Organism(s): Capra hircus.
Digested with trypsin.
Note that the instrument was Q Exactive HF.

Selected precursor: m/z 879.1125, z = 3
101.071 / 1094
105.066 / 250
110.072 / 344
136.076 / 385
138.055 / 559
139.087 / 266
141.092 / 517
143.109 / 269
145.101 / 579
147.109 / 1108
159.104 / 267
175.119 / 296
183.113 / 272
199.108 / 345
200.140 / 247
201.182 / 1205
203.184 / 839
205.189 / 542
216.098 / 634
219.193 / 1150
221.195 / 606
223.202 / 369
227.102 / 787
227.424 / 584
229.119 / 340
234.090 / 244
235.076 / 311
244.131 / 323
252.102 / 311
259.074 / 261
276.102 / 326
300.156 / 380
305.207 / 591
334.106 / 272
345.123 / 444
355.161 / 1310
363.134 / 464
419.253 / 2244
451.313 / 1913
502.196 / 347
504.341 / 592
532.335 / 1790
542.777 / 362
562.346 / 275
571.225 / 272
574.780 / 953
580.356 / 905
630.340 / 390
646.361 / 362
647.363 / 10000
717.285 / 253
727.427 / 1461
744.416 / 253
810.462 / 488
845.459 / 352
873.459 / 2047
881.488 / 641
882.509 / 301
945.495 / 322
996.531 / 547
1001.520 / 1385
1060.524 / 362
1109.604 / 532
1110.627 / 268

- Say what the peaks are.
  451.313 -> y1 | 580.356 -> y2 | 727.427 -> y3 | 945.495 -> y5 | 1060.524 -> y6 | 419.253 -> b1 | 532.335 -> b2 | 647.363 -> b3 | 744.416 -> b4 | 873.459 -> b5 | 1001.520 -> b6 | 562.346 -> y2-H2O | 810.462 -> y4-CH4SO | 996.531 -> y6-CH4SO | 1109.604 -> y7-CH4SO | 630.340 -> b3-NH3 | 504.341 -> a2 | 845.459 -> a5 | 199.108 -> int PE-CO | 216.098 -> int SQ | 227.102 -> int PE | 229.119 -> int LD | 235.076 -> int M(ox)S | 276.102 -> int QM(ox) | 300.156 -> int LDA | 334.106 -> int DAM(ox) | 345.123 -> int QM(ox)S-H2O | 355.161 -> int PEQ | 363.134 -> int QM(ox)S | 502.196 -> int PEQM(ox) | 717.285 -> int PEQM(ox)SQ | 101.071 -> imm Q

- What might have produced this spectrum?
    (itraq8)-NLDPEQM(ox)SQVLDAM(ox)FEK(itraq8) (0.99)

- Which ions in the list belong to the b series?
  b1, b2, b3, b4, b5 and b6.

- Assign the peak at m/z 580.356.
  m/z 580.356 is y2: the last 2 residues (EK), charge 1+.

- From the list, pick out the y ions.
  y1, y2, y3, y5 and y6.